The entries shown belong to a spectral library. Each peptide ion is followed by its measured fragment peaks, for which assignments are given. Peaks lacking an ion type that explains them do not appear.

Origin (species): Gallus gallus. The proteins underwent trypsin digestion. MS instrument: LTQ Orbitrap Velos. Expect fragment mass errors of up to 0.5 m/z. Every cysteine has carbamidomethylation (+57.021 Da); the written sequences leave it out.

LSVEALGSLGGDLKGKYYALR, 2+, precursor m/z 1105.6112
482.38 78 [b5-H2O] / 522.39 77 [y4] / 613.49 37 [b6] / 685.49 219 [y5] / 686.54 84 [y5 isotope] / 799.67 210 [y15^2]
813.71 68 [y6] / 814.67 41 [y6 isotope] / 870.62 802 [y7 or b9] / 891.87 312 [y17^2] / 956.34 195 [y18^2] / 998.71 258 [y8]
999.64 110 [y8 isotope] / 1005.82 127 [y19^2] / 1049.21 66 [y20^2] / 1111.77 553 [y9] / 1112.81 344 [y9 isotope] / 1208.86 39 [y10-H2O]
1226.77 93 [y10] / 1227.86 60 [y10 isotope] / 1283.83 167 [y11] / 1284.82 163 [y11 isotope] / 1340.82 1000 [y12] / 1341.84 748 [y12 isotope]
1397.82 59 [b15] / 1398.81 39 [b15 isotope] / 1435.81 39 [y13-H2O] / 1453.89 277 [y13] / 1454.89 230 [y13 isotope] / 1522.93 39 [y14-H2O]
1525.94 137 [b16] / 1527.13 56 [b16 isotope] / 1540.95 228 [y14] / 1542.04 140 [y14 isotope] / 1580.93 89 [y15-NH3] / 1582.07 76 [y15-NH3 isotope]
1597.95 544 [y15] / 1599.01 469 [y15 isotope] / 1689.15 41 [b17] / 1711.12 117 [y16] / 1712.30 117 [y16 isotope] / 1782.16 90 [y17]
1783.26 45 [y17 isotope]
Conf.: 99%

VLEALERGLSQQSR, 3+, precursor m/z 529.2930
185.10 29 [a2] / 213.21 41 [b2] / 496.59 49 [y13^3] / 605.33 27 [y5] / 623.18 247 [y11^2] / 678.64 107 [y12-H2O^2]
687.69 1000 [y12^2]
Conf.: 99%

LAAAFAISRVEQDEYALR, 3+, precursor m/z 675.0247
474.25 88 [b5] / 522.28 132 [y4] / 545.29 87 [b6] / 629.51 128 [b12^2] / 639.80 225 [y10^2] / 683.53 208 [y11^2]
686.83 89 [b13^2] / 740.14 492 [y12^2] / 751.68 250 [b14^2] / 766.55 164 [y6 or y13-H2O^2] / 775.23 579 [y13^2] / 849.15 1000 [y14^2]
868.52 90 [b16^2] / 884.72 487 [y15^2] / 901.53 83 [b9] / 919.95 685 [y16^2] / 955.69 230 [y17^2] / 1000.60 80 [b10]
1023.52 84 [y8]
Conf.: 99%

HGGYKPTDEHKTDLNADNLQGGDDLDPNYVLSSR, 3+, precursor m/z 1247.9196
543.29 47 [b5] / 625.84 25 [b11^2] / 856.56 27 [b8] / 935.56 624 [y8] / 936.54 338 [y8 isotope] / 985.56 33 [b9]
1050.53 47 [y9] / 1163.68 134 [y10] / 1164.72 82 [y10 isotope] / 1183.64 1000 [y32^3] / 1250.71 54 [b11] / 1251.89 29 [b11 isotope]
1278.67 47 [y11] / 1404.02 146 [b26^2] / 1443.87 101 [y26^2 or b27-H2O^2] / 1466.63 43 [b13] / 1507.90 130 [y14] / 1508.84 57 [y14 isotope]
1618.75 33 [y15-NH3] / 1749.00 42 [y16] / 1862.93 102 [y17] / 1864.01 37 [y17 isotope]
Conf.: 99%

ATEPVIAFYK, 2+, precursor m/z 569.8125
284.21 120 [b3-H2O] / 302.20 24 [b3] / 419.28 160 [y7^2] / 457.32 85 [y3] / 483.84 74 [y8^2] / 528.31 223 [y4]
529.44 30 [y4 isotope] / 611.38 27 [b6] / 641.52 150 [y5] / 642.50 19 [y5 isotope] / 740.51 54 [y6] / 741.59 26 [y6 isotope]
837.56 1000 [y7] / 838.57 237 [y7 isotope] / 948.69 22 [y8-H2O] / 966.66 132 [y8] / 967.59 43 [y8 isotope]
Conf.: 99%